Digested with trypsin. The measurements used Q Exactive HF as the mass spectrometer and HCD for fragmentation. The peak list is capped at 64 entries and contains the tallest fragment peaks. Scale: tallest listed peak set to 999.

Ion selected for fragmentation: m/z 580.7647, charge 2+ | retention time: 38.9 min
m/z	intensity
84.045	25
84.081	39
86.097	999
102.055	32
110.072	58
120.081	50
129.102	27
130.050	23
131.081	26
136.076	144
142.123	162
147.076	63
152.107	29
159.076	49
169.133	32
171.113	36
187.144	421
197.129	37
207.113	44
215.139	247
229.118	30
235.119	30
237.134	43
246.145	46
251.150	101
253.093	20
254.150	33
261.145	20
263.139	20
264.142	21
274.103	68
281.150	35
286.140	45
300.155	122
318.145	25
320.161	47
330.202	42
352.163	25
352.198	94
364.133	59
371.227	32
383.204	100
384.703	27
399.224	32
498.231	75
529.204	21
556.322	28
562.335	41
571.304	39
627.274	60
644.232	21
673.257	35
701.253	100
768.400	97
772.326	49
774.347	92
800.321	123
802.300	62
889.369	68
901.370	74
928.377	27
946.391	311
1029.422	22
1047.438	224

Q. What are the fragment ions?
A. [(84.045, "imm E-18"), (86.097, "imm L/I"), (102.055, "imm E"), (110.072, "imm H"), (120.081, "imm F"), (130.050, "y1-17"), (131.081, "int. TG-28"), (147.076, "y1"), (159.076, "int. TG"), (187.144, "a2"), (197.129, "b2-18"), (215.139, "b2"), (229.118, "y2-17"), (237.134, "int. HV"), (246.145, "y2"), (253.093, "int. DH"), (254.150, "b3-18"), (274.103, "int. TGD"), (352.163, "int. DHV"), (383.204, "y3"), (498.231, "y4"), (529.204, "int. FEDH"), (627.274, "y5"), (774.347, "y6"), (889.369, "y7"), (928.377, "y8-18"), (946.391, "y8"), (1029.422, "y9-18"), (1047.438, "y9")]

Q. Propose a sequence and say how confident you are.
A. ITGDFEDHVQ
Match confidence: 0.99

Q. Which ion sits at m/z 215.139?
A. The signal at m/z 215.139 corresponds to b2, namely the first 2 residues (IT), charge 1+.

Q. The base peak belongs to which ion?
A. m/z 86.097: imm L/I, the immonium ion of leucine or isoleucine.